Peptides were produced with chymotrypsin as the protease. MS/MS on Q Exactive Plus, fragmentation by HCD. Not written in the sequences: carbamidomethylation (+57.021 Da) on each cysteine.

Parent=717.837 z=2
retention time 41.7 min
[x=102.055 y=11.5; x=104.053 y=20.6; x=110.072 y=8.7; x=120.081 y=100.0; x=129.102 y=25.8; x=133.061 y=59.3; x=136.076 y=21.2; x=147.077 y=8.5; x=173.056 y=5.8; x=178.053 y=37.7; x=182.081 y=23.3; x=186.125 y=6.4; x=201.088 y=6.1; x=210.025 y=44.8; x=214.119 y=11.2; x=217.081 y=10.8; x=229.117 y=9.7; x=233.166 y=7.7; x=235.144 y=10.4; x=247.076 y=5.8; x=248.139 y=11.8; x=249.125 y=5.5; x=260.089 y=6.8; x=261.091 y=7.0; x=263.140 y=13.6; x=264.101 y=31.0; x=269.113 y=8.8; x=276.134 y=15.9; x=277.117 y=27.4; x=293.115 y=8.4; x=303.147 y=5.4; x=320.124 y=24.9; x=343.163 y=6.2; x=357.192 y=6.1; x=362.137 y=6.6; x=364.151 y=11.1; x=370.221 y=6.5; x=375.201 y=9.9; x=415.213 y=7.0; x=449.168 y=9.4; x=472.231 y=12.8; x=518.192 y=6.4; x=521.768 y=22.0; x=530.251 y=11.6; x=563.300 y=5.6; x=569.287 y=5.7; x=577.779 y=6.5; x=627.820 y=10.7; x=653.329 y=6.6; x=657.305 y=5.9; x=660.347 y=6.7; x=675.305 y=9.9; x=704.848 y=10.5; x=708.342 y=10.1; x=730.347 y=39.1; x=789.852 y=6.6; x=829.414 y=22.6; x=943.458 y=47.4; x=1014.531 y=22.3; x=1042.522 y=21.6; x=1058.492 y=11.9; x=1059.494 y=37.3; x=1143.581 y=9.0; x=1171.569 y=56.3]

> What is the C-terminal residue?
N = asparagine.

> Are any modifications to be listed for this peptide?
No, none to report.

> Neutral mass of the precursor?
Multiplying (m/z − 1.00728) by 2 gives a neutral mass of 1433.659 Da.

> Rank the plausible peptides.
RNVSTGDVNVEMN
ID confidence: very high

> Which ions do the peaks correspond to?
y1 at 133.061, b11 at 1171.569, b9 at 943.458, b7 at 730.347, y2 at 264.101, b8 at 829.414, a10 at 1014.531, b10++ at 521.768, b10 at 1042.522, imm M at 104.053, b9++ at 472.231, imm E at 102.055, a11 at 1143.581, b8++ at 415.213, b3 at 370.221, b11-NH3++ at 577.779, int NVE at 343.163, y2-NH3 at 247.076

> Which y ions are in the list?
y1 and y2.

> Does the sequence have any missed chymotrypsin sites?
No missed cleavages.

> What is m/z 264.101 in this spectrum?
m/z 264.101 is y2: the last 2 residues (MN), charge 1+.

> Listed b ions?
b3, b7, b8, b9, b10 and b11.